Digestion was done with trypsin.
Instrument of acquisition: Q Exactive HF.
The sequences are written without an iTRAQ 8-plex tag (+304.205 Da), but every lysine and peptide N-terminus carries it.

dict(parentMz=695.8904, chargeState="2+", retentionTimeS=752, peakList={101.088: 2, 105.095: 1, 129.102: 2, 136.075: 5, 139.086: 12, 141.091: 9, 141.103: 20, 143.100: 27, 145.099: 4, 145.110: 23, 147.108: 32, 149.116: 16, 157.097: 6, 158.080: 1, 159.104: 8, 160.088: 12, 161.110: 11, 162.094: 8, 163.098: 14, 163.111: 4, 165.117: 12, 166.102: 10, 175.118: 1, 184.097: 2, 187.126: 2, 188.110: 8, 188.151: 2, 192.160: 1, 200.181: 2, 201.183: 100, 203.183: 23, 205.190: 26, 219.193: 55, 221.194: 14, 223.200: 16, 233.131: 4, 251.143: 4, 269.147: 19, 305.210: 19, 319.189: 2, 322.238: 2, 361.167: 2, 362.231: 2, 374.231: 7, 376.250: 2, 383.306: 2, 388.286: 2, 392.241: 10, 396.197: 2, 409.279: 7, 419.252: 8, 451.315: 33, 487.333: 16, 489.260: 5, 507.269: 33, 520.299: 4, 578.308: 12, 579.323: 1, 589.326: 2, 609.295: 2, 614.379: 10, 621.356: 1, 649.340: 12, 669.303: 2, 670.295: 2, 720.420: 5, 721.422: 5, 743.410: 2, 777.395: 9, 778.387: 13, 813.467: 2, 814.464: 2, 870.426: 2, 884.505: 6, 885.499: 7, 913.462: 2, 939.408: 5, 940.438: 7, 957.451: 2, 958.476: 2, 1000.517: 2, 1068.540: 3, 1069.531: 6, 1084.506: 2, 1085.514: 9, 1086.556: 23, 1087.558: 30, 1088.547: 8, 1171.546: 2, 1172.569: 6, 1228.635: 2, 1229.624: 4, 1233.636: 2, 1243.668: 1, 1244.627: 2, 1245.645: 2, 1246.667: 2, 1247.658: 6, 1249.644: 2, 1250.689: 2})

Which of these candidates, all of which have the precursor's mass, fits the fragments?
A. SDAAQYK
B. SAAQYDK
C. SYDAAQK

A; SDAAQYK. Tally of matched b and y ions: 9 for A, 2 for B and 2 for C.

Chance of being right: 99%
Fragment ions: 136.075 [imm Y], 305.210 [whole tag], 392.241 [b(1)], 451.315 [y(1)], 489.260 [b(2)-H2O], 507.269 [b(2)], 578.308 [b(3)], 614.379 [y(2)], 649.340 [b(4)], 777.395 [b(5)], 813.467 [y(4)], 814.464 [y(4) iso1], 884.505 [y(5)]